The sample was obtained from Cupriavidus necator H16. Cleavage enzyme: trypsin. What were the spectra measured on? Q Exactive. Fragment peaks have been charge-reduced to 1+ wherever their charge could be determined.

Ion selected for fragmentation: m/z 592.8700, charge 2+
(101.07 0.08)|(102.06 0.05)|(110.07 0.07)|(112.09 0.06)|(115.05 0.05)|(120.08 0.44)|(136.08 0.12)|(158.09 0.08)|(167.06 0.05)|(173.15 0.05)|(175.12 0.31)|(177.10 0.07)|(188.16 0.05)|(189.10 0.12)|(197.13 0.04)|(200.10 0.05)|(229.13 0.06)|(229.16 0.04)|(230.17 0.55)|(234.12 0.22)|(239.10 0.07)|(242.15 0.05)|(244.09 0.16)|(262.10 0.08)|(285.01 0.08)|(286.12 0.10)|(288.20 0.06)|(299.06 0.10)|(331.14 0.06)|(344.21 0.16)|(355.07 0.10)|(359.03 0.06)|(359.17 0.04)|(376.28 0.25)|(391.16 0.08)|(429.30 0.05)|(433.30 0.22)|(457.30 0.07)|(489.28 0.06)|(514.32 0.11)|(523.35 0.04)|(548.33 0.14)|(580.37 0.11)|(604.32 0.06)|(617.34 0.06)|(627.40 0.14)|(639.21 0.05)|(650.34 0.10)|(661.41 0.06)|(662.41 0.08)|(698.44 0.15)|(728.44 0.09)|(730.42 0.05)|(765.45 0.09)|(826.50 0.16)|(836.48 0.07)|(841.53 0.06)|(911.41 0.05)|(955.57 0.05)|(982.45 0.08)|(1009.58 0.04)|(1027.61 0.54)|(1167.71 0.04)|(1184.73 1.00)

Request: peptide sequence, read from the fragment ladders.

For precursor m/z 592.8700 and charge 2+: neutral mass 1183.725 Da.

Reading the y ions from the C-terminus, with water plus a proton (19.018) as the start:
y1 175.12: +156.10 = R
y(n) 728.44: +553.32 = an unresolved gap
y(n) 841.53: +113.09 = L/I
The last y ion falls 343.20 short of MH+, which corresponds to N with the terminal +229.16

b series, N-terminal residue first, counted from a proton (1.007):
b1 344.21: +343.20 = N with the terminal +229.16
b2 457.30: +113.09 = L/I
b3 514.32: +57.02 = G
b4 627.40: +113.08 = L/I
b5 698.44: +71.04 = A
b6 826.50: +128.06 = Q
The last b ion falls 340.22 short of MH+ minus water, which corresponds to an unresolved gap

Given the precursor mass, the b ion at 826.50 and the y ion at 175.12 break bonds that are 184.12 apart: maybe A + L/I; order not shown

So far the sequence reads [TMT6plex]-NLGLAQ(184.12 Da)R, with masses in place of the unread parts. Mass does not tell L from I, so L stands for either.

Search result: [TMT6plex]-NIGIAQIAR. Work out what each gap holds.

The gap of 184.12 is IA, calculated 184.121.
Its calculated mass is 1183.724 Da, and the precursor gives 1183.725.

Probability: 99%
Peak identities: 101.07 Q immonium, 112.09 R-NH3 immonium, 158.09 y1-NH3, 175.12 y1, 229.13 y2-NH3, 230.17 whole tag, 344.21 b1, 429.30 a2, 457.30 b2, 514.32 b3, 627.40 b4, 698.44 b5, 728.44 y7, 826.50 b6, 841.53 y8, 1184.73 precursor